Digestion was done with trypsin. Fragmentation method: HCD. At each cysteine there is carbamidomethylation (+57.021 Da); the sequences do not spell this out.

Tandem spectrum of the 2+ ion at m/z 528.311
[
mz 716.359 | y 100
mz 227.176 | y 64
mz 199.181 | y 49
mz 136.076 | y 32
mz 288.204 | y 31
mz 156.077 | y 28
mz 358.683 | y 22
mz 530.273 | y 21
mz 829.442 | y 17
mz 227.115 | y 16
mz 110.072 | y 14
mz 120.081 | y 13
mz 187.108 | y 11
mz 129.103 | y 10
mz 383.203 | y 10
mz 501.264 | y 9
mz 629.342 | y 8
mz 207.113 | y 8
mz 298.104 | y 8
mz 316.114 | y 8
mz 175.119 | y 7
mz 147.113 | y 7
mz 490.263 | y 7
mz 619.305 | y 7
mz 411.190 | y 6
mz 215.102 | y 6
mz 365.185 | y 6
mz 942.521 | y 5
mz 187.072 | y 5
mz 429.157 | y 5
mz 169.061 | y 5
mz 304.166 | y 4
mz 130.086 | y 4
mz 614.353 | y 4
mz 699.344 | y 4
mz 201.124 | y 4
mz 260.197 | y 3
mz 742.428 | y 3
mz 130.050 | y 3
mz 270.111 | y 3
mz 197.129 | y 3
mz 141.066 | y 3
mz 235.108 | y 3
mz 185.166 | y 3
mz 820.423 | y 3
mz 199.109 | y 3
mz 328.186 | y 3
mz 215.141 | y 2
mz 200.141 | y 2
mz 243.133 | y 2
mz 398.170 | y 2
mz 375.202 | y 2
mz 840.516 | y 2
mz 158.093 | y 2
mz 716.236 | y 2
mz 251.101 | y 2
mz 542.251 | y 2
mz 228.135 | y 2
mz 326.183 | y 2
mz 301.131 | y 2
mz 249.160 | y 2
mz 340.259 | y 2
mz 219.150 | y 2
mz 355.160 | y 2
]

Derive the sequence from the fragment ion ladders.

The precursor at m/z 528.311 with charge 2+ has a neutral mass of 1054.607 Da.

The y ladder begins at 19.018 (water plus a proton) and is read from the C-terminus:
y1 175.119: +156.101 = R
y2 288.204: +113.085 = L/I
y4 490.263: +202.059 = maybe A + M, or D + S; order not shown
y5 619.305: +129.042 = E
y6 716.359: +97.054 = P
y7 829.442: +113.083 = L/I
y8 942.521: +113.079 = L/I
Difference between MH+ and the last y ion: 113.09 = L/I

b series from the N-terminal end, starting value H+ (1.007):
b2 227.176: +226.169 = tentatively L/I + L/I
b3 340.259: +113.083 = L/I

What the steps support is LLLPE[gap 202.059]LR; they leave the rest open. Leu and Ile weigh the same, so both are written L.

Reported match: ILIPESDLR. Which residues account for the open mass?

The gap of 202.059 is SD, calculated 202.059.
The whole peptide comes to 1054.602 Da, against 1054.607 measured.

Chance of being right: 0.99
Peaks accounted for: 175.119 (y1), 288.204 (y2), 490.263 (y4), 619.305 (y5), 716.359 (y6), 358.683 (y6²⁺), 829.442 (y7), 942.521 (y8), 227.176 (b2), 340.259 (b3), 158.093 (y1-NH3), 199.181 (a2), 542.251 (internal PESDL)